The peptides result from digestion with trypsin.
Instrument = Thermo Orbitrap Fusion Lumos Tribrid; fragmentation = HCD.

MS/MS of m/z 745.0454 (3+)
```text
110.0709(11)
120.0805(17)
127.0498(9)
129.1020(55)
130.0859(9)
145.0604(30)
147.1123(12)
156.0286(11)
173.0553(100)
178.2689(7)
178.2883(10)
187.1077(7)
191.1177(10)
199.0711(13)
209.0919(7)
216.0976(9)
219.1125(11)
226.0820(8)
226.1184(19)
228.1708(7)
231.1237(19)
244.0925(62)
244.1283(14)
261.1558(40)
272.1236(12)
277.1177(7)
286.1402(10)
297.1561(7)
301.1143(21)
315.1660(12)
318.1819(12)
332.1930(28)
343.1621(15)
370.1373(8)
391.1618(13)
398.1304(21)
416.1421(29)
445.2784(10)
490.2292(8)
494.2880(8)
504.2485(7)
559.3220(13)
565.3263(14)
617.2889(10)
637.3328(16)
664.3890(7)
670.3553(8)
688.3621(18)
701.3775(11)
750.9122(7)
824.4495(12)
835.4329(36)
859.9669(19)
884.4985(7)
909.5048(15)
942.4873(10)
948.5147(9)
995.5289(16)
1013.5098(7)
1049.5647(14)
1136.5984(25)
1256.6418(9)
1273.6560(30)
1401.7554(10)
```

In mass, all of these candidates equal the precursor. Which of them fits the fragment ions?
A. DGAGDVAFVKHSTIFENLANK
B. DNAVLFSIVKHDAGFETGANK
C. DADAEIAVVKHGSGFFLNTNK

A, i.e. DGAGDVAFVKHSTIFENLANK.

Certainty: 99%
Fragment matches:
  110.0709 imm. H
  120.0805 imm. F
  129.1020 y1-H2O
  130.0859 y1-NH3
  145.0604 a2
  147.1123 y1
  173.0553 b2
  191.1177 internal AF-CO
  216.0976 a3
  219.1125 internal AF
  226.0820 b3-H2O
  228.1708 internal VK
  244.0925 b3
  244.1283 y2-NH3
  261.1558 y2
  272.1236 internal GDV
  277.1177 internal FE
  286.1402 internal DVA
  301.1143 b4
  315.1660 y3-NH3
  318.1819 internal VAF
  332.1930 y3
  343.1621 internal AGDV
  391.1618 internal FEN
  398.1304 b5-H2O
  416.1421 b5
  445.2784 y4
  504.2485 internal IFEN
  559.3220 y5
  637.3328 y11²⁺
  670.3553 y6-H2O
  688.3621 y6
  701.3775 y12²⁺
  750.9122 y13²⁺
  824.4495 y14²⁺
  835.4329 y7
  859.9669 y15²⁺
  909.5048 y16²⁺
  948.5147 y8
  995.5289 y18²⁺
  1049.5647 y9
  1136.5984 y10
  1256.6418 y11-NH3
  1273.6560 y11
  1401.7554 y12